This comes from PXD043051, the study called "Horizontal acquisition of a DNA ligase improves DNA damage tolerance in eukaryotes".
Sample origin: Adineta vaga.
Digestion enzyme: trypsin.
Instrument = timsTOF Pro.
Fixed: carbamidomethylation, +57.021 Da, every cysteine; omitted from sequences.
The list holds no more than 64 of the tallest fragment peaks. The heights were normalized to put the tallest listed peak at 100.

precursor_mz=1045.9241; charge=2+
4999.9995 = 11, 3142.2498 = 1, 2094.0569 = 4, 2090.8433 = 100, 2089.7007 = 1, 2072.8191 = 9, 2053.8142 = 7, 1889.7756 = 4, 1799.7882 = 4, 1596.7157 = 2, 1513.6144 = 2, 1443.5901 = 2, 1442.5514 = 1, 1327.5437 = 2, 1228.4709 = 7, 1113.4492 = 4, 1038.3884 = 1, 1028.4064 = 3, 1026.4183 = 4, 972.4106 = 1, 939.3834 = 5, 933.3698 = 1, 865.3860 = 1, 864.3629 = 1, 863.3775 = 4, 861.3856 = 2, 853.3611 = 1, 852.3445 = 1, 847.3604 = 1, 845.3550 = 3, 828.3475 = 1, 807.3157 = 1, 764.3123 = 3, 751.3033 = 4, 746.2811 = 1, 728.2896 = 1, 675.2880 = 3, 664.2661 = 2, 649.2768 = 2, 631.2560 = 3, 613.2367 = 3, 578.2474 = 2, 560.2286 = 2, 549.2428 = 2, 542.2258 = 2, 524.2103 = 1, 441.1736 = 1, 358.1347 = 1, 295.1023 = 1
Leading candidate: SNSSTTADVDSSSTSDCDVR, confident, 99%
Modified residues: only the fixed ones | Molecular formula: C77H127N25O41S | Monoisotopic mass: 2089.8342 Da | Precursor error: -0.3 ppm | Share of listed intensity explained: 70% | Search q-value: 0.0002 | Stretches of unproven order: S1-N2, S3-T6, C17-R20
Matched peaks:
4999.9995 = 11 n/a, 3142.2498 = 1 n/a, 2094.0569 = 4 n/a, 2090.8433 = 100 precursor, 2089.7007 = 1 n/a, 2072.8191 = 9 n/a, 2053.8142 = 7 n/a, 1889.7756 = 4 y18, 1799.7882 = 4 n/a, 1596.7157 = 2 n/a, 1513.6144 = 2 y14, 1443.5901 = 2 n/a, 1442.5514 = 1 y13, 1327.5437 = 2 y12, 1228.4709 = 7 y11, 1113.4492 = 4 y10, 1038.3884 = 1 n/a, 1028.4064 = 3 n/a, 1026.4183 = 4 y9, 972.4106 = 1 n/a, 939.3834 = 5 y8, 933.3698 = 1 n/a, 865.3860 = 1 n/a, 864.3629 = 1 n/a, 863.3775 = 4 b9, 861.3856 = 2 n/a, 853.3611 = 1 n/a, 852.3445 = 1 y7, 847.3604 = 1 n/a, 845.3550 = 3 b9-H2O, 828.3475 = 1 n/a, 807.3157 = 1 n/a, 764.3123 = 3 b8, 751.3033 = 4 y6, 746.2811 = 1 b8-H2O, 728.2896 = 1 n/a, 675.2880 = 3 n/a, 664.2661 = 2 y5, 649.2768 = 2 b7, 631.2560 = 3 b7-H2O, 613.2367 = 3 n/a, 578.2474 = 2 b6, 560.2286 = 2 b6-H2O, 549.2428 = 2 y4, 542.2258 = 2 n/a, 524.2103 = 1 n/a, 441.1736 = 1 n/a, 358.1347 = 1 b4-H2O, 295.1023 = 1 n/a